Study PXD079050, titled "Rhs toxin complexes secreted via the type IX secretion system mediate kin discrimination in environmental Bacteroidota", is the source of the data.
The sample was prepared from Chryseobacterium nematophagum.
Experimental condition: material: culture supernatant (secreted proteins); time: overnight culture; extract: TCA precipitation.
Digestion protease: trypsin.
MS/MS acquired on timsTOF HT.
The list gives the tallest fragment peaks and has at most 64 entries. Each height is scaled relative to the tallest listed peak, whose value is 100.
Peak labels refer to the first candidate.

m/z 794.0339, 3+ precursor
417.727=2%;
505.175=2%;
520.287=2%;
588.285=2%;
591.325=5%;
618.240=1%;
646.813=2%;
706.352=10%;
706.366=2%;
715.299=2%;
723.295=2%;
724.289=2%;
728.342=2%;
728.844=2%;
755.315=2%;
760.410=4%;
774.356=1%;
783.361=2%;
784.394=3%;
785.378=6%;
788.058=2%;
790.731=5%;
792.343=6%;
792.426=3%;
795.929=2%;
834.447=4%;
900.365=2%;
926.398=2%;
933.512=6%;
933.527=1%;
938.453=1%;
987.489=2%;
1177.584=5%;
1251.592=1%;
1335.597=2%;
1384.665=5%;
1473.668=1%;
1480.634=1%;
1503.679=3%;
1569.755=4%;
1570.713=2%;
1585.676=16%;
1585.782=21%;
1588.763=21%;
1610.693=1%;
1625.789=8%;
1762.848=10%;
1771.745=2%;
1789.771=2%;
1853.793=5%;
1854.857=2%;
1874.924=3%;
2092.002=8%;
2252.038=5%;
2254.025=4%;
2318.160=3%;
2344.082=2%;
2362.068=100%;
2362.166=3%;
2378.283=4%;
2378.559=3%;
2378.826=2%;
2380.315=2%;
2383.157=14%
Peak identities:
y4: 520.287
y5 +A: 591.325
y6 +D: 706.352
y7 +K: 834.447
y7^2+: 417.727
y8 +V: 933.512
y10 +ED: 1177.584
y11^2+ +D: 646.813
y12^2+ +Y: 728.342
y14 +GI: 1625.789
y15 +H: 1762.848
y18 +SEI: 2092.002
y19 +C[Carbamidomethyl]: 2252.038
b4: 505.175
b6 +IH: 755.315
b12^2+: 724.289
b15 +VKD: 1789.771
b15-H2O: 1771.745
y12^2+ iso1: 728.844
Hits:
1) QC[Carbamidomethyl]SEIHGIYDEDVKDAPTFR | 0.99
Modifications: carbamidomethylation on C2
Calculated monoisotopic mass: 2379.0801 Da
Share of listed intensity explained: 22%
Measured neutral mass: 2379.080 Da
Stretches of unproven order: S3-E4, G7-I8, E11-D12, P17-R20